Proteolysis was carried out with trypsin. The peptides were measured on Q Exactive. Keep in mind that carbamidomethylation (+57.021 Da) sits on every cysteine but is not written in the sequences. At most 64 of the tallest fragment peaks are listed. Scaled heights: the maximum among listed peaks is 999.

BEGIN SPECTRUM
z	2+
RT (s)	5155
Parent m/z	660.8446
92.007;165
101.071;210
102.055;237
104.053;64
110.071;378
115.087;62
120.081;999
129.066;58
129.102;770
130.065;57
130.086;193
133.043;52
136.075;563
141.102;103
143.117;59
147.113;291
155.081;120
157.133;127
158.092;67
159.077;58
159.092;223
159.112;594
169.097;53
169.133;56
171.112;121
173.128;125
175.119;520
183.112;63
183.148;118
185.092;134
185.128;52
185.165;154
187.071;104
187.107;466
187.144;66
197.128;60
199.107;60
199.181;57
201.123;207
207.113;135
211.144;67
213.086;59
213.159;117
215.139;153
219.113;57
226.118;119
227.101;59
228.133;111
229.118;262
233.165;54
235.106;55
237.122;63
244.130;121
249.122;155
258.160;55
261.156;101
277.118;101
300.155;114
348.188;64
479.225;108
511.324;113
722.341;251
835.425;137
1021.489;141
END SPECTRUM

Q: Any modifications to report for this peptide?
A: Modifications to report: none.

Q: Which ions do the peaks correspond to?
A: 129.102 is y1-H2O, 159.112 is a2, 187.107 is b2, 147.113 is y1, 722.341 is y7, 130.086 is y1-NH3, 1021.489 is y10, 835.425 is y8, 244.130 is y2-NH3, 300.155 is internal-LDA, 479.225 is y4, 261.156 is y2, 348.188 is y3, 104.053 is M immonium, 169.097 is b2-H2O

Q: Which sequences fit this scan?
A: SVLDALGSVMSNK - firm

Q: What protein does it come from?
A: Serine hydroxymethyltransferase (PANT1444_LOCUS937, A0A7S0H645), residues 90 to 102 (other genes whose proteins hold it: 1).